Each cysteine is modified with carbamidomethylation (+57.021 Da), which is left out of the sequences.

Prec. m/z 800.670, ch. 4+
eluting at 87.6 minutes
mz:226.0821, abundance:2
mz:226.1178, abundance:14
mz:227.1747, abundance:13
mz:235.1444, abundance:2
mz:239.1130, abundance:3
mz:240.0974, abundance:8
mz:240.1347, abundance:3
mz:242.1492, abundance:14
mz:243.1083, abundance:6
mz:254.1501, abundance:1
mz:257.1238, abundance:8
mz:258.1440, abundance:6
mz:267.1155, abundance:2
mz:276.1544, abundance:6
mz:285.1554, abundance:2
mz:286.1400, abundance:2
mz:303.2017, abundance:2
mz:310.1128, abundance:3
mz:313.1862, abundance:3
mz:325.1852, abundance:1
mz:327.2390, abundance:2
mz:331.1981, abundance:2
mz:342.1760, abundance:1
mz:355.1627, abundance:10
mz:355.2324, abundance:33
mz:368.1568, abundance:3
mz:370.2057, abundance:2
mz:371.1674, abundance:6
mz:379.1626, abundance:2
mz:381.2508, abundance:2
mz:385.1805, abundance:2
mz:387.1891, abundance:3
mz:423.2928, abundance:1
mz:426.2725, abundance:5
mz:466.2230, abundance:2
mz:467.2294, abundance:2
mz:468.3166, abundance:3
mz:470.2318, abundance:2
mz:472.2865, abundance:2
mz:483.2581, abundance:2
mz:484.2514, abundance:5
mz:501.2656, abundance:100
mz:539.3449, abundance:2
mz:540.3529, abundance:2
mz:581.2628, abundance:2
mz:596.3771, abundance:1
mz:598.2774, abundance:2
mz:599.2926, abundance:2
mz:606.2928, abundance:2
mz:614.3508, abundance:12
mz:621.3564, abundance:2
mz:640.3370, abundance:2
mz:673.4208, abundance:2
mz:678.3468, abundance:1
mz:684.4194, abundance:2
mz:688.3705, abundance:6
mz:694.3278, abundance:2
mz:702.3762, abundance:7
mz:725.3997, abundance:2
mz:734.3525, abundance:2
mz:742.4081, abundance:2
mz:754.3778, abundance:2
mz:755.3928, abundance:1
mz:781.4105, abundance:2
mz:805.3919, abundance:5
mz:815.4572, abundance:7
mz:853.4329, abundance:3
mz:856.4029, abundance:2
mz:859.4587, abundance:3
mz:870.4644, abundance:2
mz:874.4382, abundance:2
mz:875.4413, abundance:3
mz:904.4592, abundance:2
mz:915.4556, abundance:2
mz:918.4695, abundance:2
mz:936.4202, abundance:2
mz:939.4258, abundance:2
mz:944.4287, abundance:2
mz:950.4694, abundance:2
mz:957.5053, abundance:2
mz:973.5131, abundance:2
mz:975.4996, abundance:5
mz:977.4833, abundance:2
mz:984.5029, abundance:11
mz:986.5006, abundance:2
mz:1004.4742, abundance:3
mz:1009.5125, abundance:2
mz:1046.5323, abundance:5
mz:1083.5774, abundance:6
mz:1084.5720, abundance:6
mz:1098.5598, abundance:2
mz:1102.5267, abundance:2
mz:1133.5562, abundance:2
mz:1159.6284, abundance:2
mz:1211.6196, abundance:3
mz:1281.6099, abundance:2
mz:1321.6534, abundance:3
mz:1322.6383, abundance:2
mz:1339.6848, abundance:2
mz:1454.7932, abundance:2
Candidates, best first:
1. LLQIAGISPHGN(deam)ALGASMQQQVNQQIPQEK - weak, 45%
2. LLQIAGISPHGNALGASMQ(deam)QQVNQQIPQEK - very weak, 25%
3. LLQIAGISPHGNALGASMQQQVNQQIPQEK with an M+1 precursor - very weak, 15%
4. LLQIAGISPHGNALGASMQQ(deam)QVNQQIPQEK - very weak, 5%
Taxon: Homo sapiens
Matched peaks for the first candidate: 276.1544 y2, 501.2656 y4, 614.3508 y5, 742.4081 y6, 870.4644 y7, 984.5029 y8, 1083.5774 y9, 1339.6848 y11, 227.1747 b2, 355.2324 b3, 468.3166 b4, 596.3771 b6, 258.1440 y2-H2O, 387.1891 y3-NH3, 483.2581 y4-H2O, 853.4329 y7-NH3, 1322.6383 y25-NH3++, 986.5006 b20-NH3++, 327.2390 a3, 226.1178 int. PQ, 242.1492 int. LQ, 243.1083 int. NQ, 257.1238 int. QQ, 310.1128 int. HGN(deam), 313.1862 int. QIA, 342.1760 int. QVN, 355.1627 int. PQE, 370.2057 int. QQI, 371.1674 int. NQQ, 385.1805 int. QQQ, 426.2725 int. LQIA, 470.2318 int. QQVN, 484.2514 int. QQQV, 1084.5720 y9 isotope

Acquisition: Sample origin: Homo sapiens. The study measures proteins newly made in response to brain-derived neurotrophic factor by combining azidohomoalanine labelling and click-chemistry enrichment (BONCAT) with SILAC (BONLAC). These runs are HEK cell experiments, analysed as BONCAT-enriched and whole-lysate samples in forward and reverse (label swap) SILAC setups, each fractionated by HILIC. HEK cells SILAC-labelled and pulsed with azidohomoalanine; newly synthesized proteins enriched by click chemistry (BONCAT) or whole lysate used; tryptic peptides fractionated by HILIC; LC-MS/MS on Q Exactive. The sample: material: cultured cells; fraction: HILIC fraction 14. The proteins underwent trypsin digestion. Fragmented by HCD.